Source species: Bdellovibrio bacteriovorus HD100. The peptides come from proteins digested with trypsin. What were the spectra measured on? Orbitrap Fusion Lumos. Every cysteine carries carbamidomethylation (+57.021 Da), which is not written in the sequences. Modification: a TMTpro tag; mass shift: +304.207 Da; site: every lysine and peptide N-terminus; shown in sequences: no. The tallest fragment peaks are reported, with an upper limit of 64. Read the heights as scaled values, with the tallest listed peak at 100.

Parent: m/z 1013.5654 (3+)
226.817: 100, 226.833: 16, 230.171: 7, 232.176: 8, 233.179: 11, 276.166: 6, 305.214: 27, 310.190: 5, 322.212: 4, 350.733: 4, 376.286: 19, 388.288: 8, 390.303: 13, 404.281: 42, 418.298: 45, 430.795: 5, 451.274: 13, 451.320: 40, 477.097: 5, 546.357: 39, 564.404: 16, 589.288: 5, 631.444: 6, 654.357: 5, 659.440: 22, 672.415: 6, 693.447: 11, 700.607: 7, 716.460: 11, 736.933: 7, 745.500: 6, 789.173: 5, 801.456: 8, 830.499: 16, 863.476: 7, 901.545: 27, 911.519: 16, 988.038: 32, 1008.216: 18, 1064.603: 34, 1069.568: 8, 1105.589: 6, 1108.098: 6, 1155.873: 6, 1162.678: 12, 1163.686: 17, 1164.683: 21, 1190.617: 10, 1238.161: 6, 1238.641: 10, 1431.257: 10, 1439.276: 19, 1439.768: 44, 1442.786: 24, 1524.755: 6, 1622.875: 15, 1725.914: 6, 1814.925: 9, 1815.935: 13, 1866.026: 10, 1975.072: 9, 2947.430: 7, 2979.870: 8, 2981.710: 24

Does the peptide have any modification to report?
None.

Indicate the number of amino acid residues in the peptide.
The peptide is 18 residues long.

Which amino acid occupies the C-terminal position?
Lysine (K)

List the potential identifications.
IQIGNAYPFEEEKSMEIK (99%)

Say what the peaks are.
ion	m/z
y1	451.320
y2	564.404
y3	693.447
y5	911.519
y6++	672.415
y7++	736.933
y8++	801.456
y11	1975.072
y11++	988.038
y12++	1069.568
y15++	1190.617
b1	418.298
b2	546.357
b3	659.440
b4	716.460
b5	830.499
b6	901.545
b7	1064.603
b14++	1108.098
y16-NH3++	1238.641
a1	390.303
a3	631.444
whole tag	305.214

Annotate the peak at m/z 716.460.
Ion b4 is the peak at m/z 716.460: the first 4 residues (IQIG), charge 1+.